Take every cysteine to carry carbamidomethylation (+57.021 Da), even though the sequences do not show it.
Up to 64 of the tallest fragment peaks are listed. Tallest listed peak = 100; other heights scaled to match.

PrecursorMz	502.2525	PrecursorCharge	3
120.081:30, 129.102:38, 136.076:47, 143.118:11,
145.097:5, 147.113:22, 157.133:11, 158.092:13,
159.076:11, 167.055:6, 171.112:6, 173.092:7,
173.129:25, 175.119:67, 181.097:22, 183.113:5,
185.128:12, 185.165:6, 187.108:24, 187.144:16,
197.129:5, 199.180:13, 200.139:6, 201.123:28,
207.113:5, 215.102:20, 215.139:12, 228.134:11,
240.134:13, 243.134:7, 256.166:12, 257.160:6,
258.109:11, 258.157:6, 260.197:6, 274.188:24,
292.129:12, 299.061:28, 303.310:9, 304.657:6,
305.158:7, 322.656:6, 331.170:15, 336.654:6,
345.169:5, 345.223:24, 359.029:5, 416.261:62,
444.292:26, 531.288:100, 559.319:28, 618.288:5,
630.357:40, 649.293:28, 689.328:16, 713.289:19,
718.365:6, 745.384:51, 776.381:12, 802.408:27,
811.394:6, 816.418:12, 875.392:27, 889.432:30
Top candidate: LKDM[Oxidation]NAADVDAAVR
Confidence: 98%
PTMs: oxidation on M4; Molecular formula: C61H105N19O23S; Calculated mass: 1503.7351 Da; Explained intensity: 40%; Bond coverage: 9 of 13; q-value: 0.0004
Peak labels:
120.081:30 "none", 129.102:38 "none", 136.076:47 "none", 143.118:11 "none",
145.097:5 "none", 147.113:22 "none", 157.133:11 "none", 158.092:13 "y1-NH3",
159.076:11 "none", 167.055:6 "none", 171.112:6 "none", 173.092:7 "none",
173.129:25 "none", 175.119:67 "y1", 181.097:22 "none", 183.113:5 "none",
185.128:12 "none", 185.165:6 "none", 187.108:24 "none", 187.144:16 "none",
197.129:5 "none", 199.180:13 "none", 200.139:6 "none", 201.123:28 "none",
207.113:5 "none", 215.102:20 "none", 215.139:12 "none", 228.134:11 "none",
240.134:13 "none", 243.134:7 "none", 256.166:12 "none", 257.160:6 "y2-NH3",
258.109:11 "internal AAD", 258.157:6 "none", 260.197:6 "none", 274.188:24 "y2",
292.129:12 "none", 299.061:28 "none", 303.310:9 "none", 304.657:6 "none",
305.158:7 "none", 322.656:6 "none", 331.170:15 "none", 336.654:6 "b6-NH3^2",
345.169:5 "b6^2", 345.223:24 "y3", 359.029:5 "none", 416.261:62 "y4",
444.292:26 "none", 531.288:100 "y5", 559.319:28 "none", 618.288:5 "b5",
630.357:40 "y6", 649.293:28 "none", 689.328:16 "b6", 713.289:19 "none",
718.365:6 "none", 745.384:51 "y7", 776.381:12 "none", 802.408:27 "none",
811.394:6 "b8-CH4SO", 816.418:12 "y8", 875.392:27 "b8", 889.432:30 "none"

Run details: Cleavage enzyme: trypsin. The instrument in this experiment was Q Exactive HF.